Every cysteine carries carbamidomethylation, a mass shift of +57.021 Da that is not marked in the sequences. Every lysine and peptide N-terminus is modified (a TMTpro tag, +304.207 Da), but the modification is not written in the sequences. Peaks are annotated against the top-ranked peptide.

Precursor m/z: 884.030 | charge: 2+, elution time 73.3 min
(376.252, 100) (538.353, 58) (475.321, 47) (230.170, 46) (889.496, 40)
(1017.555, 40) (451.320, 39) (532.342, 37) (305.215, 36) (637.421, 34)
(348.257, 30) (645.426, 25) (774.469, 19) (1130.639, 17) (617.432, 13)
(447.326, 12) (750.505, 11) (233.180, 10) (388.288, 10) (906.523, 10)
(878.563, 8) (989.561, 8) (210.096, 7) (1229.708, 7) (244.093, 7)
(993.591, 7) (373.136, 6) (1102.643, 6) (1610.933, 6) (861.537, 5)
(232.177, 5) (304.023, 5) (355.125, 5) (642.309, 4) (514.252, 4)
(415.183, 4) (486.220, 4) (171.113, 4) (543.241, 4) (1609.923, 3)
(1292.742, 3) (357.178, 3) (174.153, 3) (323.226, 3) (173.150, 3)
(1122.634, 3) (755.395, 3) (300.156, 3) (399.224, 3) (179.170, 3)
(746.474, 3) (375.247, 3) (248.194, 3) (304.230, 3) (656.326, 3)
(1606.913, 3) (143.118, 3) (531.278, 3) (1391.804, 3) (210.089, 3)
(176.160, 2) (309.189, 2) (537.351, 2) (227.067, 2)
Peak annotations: 451.320 y1 | 538.353 y2 | 637.421 y3 | 750.505 y4 | 878.563 y5 | 993.591 y6 | 1122.634 y7 | 1292.742 y9 | 1391.804 y10 | 376.252 b1 | 475.321 b2 | 532.342 b3 | 645.426 b4 | 774.469 b5 | 889.496 b6 | 1017.555 b7 | 1130.639 b8 | 1229.708 b9 | 861.537 y5-NH3 | 348.257 a1 | 447.326 a2 | 617.432 a4 | 746.474 a5 | 989.561 a7 | 1102.643 a8 | 143.118 int GL-CO | 171.113 int GL | 244.093 int DQ | 300.156 int GLE | 355.125 int EDQ-H2O | 357.178 int DQI | 373.136 int EDQ | 399.224 int VGLE | 415.183 int GLED | 486.220 int LEDQ | 305.215 cleaved tag
What it could be:
1. AVGLEDQIVSK - very high, 99%
Backbone bonds with an ion: 10 of 10
Taxon: Rattus norvegicus
Precursor neutral mass: 1766.045 Da
Stretches of unproven order: none

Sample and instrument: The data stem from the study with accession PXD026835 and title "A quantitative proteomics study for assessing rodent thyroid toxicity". Origin (species): Rattus norvegicus. Sample conditions: strain: Wistar (RjHan:WI), male; material: liver; fraction: 1. Cleavage enzyme: trypsin. MS instrument: Q Exactive HF | fragmentation: HCD.